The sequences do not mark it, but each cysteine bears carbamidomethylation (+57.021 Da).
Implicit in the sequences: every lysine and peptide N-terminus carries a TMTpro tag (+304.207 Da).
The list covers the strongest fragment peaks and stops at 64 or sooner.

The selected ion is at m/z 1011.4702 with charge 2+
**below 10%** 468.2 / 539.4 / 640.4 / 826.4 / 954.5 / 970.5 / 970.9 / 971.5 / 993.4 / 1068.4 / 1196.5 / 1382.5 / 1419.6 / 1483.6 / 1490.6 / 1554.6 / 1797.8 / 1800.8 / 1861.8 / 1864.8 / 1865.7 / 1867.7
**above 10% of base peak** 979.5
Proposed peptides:
1. YATGEQNM[Oxidation]SCLGGASR: fairly confident
Modified residues: oxidation on M8
Precursor error: -0.4 ppm
Explained intensity: 9%
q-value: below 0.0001
Measured neutral mass: 2020.926 Da
Order not fixed by the main ion series: G4-E5, Q6-R16
Fragment assignments: b(1) 468.2, b(2) 539.4, b(3) 640.4, b(5) 826.4, y(14) 1483.6, y(15) 1554.6

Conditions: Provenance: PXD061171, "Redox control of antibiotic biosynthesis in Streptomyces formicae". The sample under study is from Streptomyces formicae. The proteins underwent trypsin digestion. Acquisition details: instrument Orbitrap Eclipse, fragmentation CID. The fragment scans are low resolution (about ±0.5 m/z).